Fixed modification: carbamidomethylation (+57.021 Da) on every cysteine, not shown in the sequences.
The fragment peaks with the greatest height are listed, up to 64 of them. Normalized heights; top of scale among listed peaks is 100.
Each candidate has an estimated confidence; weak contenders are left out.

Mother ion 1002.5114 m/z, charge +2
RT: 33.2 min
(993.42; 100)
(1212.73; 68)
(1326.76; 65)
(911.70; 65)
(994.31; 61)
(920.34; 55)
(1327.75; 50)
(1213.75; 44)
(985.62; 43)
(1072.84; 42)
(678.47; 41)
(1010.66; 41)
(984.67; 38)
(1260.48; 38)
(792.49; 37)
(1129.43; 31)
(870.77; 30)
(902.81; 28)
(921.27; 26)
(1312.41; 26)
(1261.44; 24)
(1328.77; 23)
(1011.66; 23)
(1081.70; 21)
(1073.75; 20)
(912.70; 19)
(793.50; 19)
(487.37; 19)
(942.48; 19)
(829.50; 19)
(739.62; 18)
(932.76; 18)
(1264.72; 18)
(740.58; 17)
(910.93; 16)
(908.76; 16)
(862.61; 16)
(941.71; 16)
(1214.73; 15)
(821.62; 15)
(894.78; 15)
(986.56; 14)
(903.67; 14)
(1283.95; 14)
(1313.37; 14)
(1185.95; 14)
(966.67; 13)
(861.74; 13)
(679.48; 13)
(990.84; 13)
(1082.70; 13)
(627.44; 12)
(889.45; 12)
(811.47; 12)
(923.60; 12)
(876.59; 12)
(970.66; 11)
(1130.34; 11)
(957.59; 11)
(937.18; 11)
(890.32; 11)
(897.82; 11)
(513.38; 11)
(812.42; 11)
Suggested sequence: LIGDAAKNQVAMNPTNTVF
Certainty: 90%
Mods: none; Formula: C87H142N24O28S; Precursor mass error: -3.2 ppm; Share of listed intensity explained: 44%; Backbone bonds with an ion: 6 of 18; Species: Homo sapiens; Precursor neutral mass: 2003.008 Da
Assignments: 513.38 (a6); 678.47 (y6); 679.48 (y6 iso1); 792.49 (y7); 793.50 (y7 iso1); 911.70 (b9); 912.70 (b9 iso1); 920.34 (b18 2+); 923.60 (y8); 993.42 (p-H2O 2+); 1010.66 (b10); 1011.66 (b10 iso1); 1081.70 (b11); 1082.70 (b11 iso1); 1212.73 (b12); 1213.75 (b12 iso1); 1326.76 (b13); 1327.75 (b13 iso1)

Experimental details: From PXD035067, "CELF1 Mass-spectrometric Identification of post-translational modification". Source organism: Homo sapiens. Sample conditions: strain: MCF-10A; material: cells, GFP-CELF1 immunoprecipitate gel band; genotype: overexpression of GFP-tagged wild-type CELF1; extract: trypsin digest. Proteolysis: trypsin. The measurements used Orbitrap Fusion Lumos as the mass spectrometer and CID for fragmentation. Low-resolution MS/MS; allow 0.5 m/z on fragment masses.